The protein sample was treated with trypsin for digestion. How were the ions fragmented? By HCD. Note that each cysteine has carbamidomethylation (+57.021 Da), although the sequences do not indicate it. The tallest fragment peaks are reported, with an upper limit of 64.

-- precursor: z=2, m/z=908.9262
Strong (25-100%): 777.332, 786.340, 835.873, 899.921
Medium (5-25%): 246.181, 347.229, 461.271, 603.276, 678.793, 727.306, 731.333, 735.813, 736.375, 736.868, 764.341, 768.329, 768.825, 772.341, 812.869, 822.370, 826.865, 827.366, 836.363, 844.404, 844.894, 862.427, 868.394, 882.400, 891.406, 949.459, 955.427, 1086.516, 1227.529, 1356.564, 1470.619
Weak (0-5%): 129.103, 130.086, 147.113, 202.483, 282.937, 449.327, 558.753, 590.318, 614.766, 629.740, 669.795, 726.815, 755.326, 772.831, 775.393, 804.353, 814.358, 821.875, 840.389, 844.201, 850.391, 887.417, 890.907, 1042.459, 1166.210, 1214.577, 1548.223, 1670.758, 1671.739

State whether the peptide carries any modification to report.
None to report.

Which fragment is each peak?
m/z 129.10: y1-H2O
m/z 130.09: y1-NH3
m/z 147.11: y1
m/z 246.18: y2
m/z 347.23: y3
m/z 461.27: y4
m/z 590.32: y5
m/z 603.28: b5
m/z 669.80: b12-H2O++
m/z 678.79: b12++
m/z 726.82: b13-H2O++
m/z 727.31: b13-NH3++
m/z 731.33: b6
m/z 735.81: b13++
m/z 736.38: y13++
m/z 775.39: y7
m/z 777.33: b14-H2O++
m/z 786.34: b14++
m/z 826.87: b15-H2O++
m/z 827.37: b15-NH3++
m/z 835.87: b15++
m/z 844.40: y15++
m/z 850.39: b7-H2O
m/z 862.43: y8
m/z 868.39: b7
m/z 899.92: prec-H2O++
m/z 949.46: y9
m/z 955.43: b8
m/z 1042.46: b9
m/z 1086.52: y10
m/z 1214.58: y11
m/z 1227.53: b11
m/z 1356.56: b12
m/z 1470.62: b13
m/z 1670.76: b15

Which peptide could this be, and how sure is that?
ESETRQHSSGQENTVK (prob. 99%)